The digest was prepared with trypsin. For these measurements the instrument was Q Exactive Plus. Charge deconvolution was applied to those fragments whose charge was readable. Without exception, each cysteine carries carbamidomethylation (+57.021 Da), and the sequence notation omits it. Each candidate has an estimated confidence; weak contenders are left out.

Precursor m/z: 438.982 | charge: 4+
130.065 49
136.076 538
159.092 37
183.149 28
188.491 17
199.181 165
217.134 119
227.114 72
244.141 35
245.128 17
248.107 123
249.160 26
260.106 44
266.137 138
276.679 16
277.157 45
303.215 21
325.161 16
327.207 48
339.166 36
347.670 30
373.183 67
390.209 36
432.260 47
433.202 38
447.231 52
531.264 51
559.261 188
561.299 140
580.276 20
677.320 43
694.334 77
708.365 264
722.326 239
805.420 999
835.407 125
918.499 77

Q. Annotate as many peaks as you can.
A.
ion	m/z
y6	805.420
Imm-Y	136.076
y5	708.365
b5	722.326
b4	559.261
y4	561.299
b6	835.407
PF-CO internal	217.134
y7	918.499
a5	694.334
b2-NH3	227.114
b3	373.183
a4	531.264
y3	432.260
Imm-W	159.092
b2	244.141
y2	303.215
PF internal	245.128

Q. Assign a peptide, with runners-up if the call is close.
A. SREWYLLPFEERK
Probability: 99%
Other candidates: none found

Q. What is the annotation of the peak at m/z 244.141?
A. Assignment for m/z 244.141: b2, i.e. the first 2 residues (SR), charge 1+.